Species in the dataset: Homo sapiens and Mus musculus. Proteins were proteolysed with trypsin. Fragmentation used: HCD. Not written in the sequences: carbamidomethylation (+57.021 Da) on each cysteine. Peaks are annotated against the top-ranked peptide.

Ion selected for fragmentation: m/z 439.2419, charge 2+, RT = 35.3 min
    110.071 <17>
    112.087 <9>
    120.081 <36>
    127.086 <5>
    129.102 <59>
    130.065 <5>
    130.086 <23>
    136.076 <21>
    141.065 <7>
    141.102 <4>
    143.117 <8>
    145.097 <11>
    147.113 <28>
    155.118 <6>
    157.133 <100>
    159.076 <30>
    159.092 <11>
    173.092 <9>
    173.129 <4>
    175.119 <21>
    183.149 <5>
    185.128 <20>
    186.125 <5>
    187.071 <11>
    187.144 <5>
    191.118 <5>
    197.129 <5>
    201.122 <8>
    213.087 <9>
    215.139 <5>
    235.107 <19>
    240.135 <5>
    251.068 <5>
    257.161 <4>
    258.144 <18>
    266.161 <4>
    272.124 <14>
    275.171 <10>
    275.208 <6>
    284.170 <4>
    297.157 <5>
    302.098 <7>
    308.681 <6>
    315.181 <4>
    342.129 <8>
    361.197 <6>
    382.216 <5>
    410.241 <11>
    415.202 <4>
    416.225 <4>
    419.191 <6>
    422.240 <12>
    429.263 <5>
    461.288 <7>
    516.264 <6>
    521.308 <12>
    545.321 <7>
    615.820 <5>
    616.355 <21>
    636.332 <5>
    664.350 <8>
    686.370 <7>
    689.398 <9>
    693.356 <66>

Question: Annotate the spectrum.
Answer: 147.113 = y1 +K, 275.171 = y2 +Q, 422.240 = y3 +F, 521.308 = y4 +V, 636.332 = y5 +D, 693.356 = y6 +G, 185.128 = b2 +AI, 129.102 = y1-H2O, 130.086 = y1-NH3, 257.161 = y2-H2O, 258.144 = y2-NH3, 157.133 = a2, 272.124 = internal GDV, 419.191 = internal GDVF, 120.081 = immonium F

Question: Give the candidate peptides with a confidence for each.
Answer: AIGDVFQK, probability 0.99

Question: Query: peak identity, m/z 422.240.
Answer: m/z 422.240 is labelled y3, which refers to the last 3 residues (FQK), charge 1+.